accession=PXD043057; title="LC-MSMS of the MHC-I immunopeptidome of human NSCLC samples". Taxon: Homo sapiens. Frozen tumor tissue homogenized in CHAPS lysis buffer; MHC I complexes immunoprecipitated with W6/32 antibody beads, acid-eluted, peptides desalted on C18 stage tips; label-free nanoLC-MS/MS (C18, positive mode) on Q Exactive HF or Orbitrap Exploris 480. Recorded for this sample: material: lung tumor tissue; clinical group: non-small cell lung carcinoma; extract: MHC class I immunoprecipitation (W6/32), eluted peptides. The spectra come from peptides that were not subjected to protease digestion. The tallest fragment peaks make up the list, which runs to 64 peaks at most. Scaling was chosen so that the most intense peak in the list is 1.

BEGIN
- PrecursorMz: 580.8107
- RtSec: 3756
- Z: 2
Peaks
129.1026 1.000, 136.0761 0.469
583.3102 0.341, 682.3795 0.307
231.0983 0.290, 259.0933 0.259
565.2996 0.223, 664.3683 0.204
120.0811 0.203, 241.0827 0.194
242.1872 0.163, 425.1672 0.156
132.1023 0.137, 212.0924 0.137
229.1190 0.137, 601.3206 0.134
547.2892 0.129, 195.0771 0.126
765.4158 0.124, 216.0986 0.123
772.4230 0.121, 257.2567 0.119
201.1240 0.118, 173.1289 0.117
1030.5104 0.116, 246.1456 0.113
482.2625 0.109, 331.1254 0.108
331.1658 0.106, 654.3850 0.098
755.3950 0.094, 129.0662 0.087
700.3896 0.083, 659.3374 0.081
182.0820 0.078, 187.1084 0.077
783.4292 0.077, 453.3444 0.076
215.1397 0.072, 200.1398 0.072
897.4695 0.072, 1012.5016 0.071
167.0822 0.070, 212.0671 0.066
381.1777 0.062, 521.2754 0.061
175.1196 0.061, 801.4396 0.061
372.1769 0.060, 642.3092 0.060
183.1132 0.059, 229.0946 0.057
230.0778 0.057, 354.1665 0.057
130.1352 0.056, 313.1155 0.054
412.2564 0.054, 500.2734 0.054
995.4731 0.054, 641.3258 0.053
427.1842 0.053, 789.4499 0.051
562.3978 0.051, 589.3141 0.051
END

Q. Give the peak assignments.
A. 132.1023 y1 +L, 246.1456 y2 +N, 789.4499 y7, 259.0933 b2 +EE, 372.1769 b3 +L, 500.2734 b4 +K, 601.3206 b5 +T, 700.3896 b6 +V, 801.4396 b7 +T, 229.1190 y2-NH3, 772.4230 y7-NH3, 241.0827 b2-H2O, 354.1665 b3-H2O, 482.2625 b4-H2O, 583.3102 b5-H2O, 682.3795 b6-H2O, 783.4292 b7-H2O, 897.4695 b8-H2O, 1012.5016 b9-NH3, 231.0983 a2

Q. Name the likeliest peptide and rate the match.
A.
#1 EELKTVTNNL [0.99]